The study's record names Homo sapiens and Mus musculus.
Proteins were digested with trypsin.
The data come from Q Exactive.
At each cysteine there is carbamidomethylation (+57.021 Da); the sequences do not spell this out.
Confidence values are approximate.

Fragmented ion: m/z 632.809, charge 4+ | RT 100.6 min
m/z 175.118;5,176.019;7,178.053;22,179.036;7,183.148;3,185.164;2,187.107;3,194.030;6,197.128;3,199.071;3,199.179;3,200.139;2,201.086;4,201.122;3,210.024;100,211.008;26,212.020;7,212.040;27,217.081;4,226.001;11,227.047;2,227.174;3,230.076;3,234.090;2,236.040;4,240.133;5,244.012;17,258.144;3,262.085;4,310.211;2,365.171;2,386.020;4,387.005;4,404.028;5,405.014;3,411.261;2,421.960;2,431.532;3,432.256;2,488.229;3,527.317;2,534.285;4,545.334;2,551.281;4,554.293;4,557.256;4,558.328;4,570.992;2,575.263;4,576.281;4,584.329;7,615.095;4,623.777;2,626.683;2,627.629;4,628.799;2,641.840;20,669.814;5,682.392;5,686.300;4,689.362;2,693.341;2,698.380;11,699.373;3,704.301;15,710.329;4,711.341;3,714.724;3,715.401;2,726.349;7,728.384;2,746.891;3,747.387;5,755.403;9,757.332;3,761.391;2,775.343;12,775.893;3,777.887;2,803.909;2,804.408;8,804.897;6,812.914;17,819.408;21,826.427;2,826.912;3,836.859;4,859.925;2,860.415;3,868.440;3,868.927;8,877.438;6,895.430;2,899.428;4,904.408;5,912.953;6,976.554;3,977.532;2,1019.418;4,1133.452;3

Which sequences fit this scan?
KETESEAEDNLDDLEKHLREK (confidence 99%)

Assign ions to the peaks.
b2-18 240.133; b2 258.144; y3 432.256; b4 488.229; y4 545.334; b5-18 557.256; b5 575.263; y9^2+ 584.329; b11^2+ 623.777; y10^2+ 641.840; y5 682.392; b6-18 686.300; y11^2+ 698.380; b6 704.301; y12-17^2+ 746.891; y12-17^2+ isotope 747.387; y12^2+ 755.403; b7-18 757.332; b7 775.343; y13-18^2+ 803.909; y13-17^2+ 804.408; y13^2+ 812.914; y14-18^2+ 868.440; y14-17^2+ 868.927; y14^2+ 877.438; y15^2+ 912.953; b9 1019.418; b10 1133.452

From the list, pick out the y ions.
y3, y4, y5, y9, y10, y11, y12, y13, y14 and y15.

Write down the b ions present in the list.
b2, b4, b5, b6, b7, b9, b10 and b11.